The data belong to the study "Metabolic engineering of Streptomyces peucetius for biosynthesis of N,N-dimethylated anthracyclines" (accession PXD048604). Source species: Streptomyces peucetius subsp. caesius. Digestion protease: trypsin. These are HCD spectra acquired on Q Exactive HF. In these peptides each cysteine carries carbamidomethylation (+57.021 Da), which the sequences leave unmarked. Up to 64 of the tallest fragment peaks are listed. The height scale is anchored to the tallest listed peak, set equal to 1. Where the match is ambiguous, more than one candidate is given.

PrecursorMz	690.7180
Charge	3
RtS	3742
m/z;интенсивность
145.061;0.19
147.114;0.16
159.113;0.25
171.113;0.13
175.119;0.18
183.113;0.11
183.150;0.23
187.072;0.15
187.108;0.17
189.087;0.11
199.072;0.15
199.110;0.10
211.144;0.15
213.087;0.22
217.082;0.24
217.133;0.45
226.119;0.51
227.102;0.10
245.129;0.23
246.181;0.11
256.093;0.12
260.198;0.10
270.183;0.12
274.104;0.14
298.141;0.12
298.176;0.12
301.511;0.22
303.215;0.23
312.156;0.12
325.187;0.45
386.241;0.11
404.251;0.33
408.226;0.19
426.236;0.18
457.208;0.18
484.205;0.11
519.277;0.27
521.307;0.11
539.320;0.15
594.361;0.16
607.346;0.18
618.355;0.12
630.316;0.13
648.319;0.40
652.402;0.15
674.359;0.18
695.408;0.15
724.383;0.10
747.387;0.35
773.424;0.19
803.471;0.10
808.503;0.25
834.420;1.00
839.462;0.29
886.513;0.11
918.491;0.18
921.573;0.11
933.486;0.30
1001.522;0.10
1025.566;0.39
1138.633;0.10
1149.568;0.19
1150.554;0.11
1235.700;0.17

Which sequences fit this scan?
LGVPQVTLLSEVSVEDGTVK (99%)

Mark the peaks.
147.114 → y1
246.181 → y2
404.251 → y4
519.277 → y5
648.319 → y6
747.387 → y7
834.420 → y8
933.486 → y9
1149.568 → y11
171.113 → b2
270.183 → b3
594.361 → b6
695.408 → b7
808.503 → b8
921.573 → b9
386.241 → y4-H2O
630.316 → y6-H2O
256.093 → int(DGT-H2O)
274.104 → int(DGT)
325.187 → int(VPQ)
426.236 → int(PQVT)
539.320 → int(PQVTL)
652.402 → int(PQVTLL)

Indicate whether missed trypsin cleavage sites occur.
None present.

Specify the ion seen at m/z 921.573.
The annotation at m/z 921.573 is b9, which stands for the first 9 residues (LGVPQVTLL), charge 1+.

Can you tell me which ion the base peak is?
The m/z 834.420 peak is y8, meaning the last 8 residues (SVEDGTVK), charge 1+.